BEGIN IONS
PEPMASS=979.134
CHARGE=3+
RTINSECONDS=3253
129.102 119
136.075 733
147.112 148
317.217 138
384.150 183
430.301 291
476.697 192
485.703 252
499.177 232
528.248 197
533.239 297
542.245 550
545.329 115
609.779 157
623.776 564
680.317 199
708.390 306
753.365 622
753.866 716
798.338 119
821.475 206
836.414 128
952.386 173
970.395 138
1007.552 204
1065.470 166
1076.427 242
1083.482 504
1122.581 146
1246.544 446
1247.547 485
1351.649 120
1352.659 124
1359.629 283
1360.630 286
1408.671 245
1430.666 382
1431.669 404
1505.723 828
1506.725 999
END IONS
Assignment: YTHGHGSETLYLAPGGGDDWIYDLGIK
Assignment confidence: 0.99
Lower-ranked matches: none
Elemental formula: C134H191N33O42; Theoretical neutral mass: 2934.3824 Da; Matched intensity: 94%; Bonds covered: 15 of 26; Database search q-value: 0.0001; Protein: Carboxypeptidase B2 (CPB2, Q96IY4); Position in protein: 353-379; Species: Homo sapiens
Ion assignments: {"147.112": "y1", "317.217": "y3", "430.301": "y4", "545.329": "y5", "708.390": "y6", "821.475": "y7", "1007.552": "y8", "1122.581": "y9", "1351.649": "y12", "1408.671": "y13", "1505.723": "y14", "753.365": "y14 2+", "970.395": "b9", "485.703": "b9 2+", "1083.482": "b10", "542.245": "b10 2+", "1246.544": "b11", "623.776": "b11 2+", "1359.629": "b12", "680.317": "b12 2+", "1430.666": "b13", "129.102": "y1-H2O", "836.414": "y16-H2O 2+", "952.386": "b9-H2O", "476.697": "b9-H2O 2+", "1065.470": "b10-H2O", "533.239": "b10-H2O 2+", "384.150": "internal PGGGD", "499.177": "internal PGGGDD", "136.075": "immonium Y", "753.866": "y14 2+ isotope", "1247.547": "b11 isotope", "1352.659": "y12 isotope", "1360.630": "b12 isotope", "1431.669": "b13 isotope", "1506.725": "y14 isotope"}

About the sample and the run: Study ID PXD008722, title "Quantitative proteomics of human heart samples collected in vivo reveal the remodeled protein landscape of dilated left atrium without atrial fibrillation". The sample comes from Homo sapiens. Protein cleavage by trypsin. Precursors were fragmented using HCD; instrument: Q Exactive.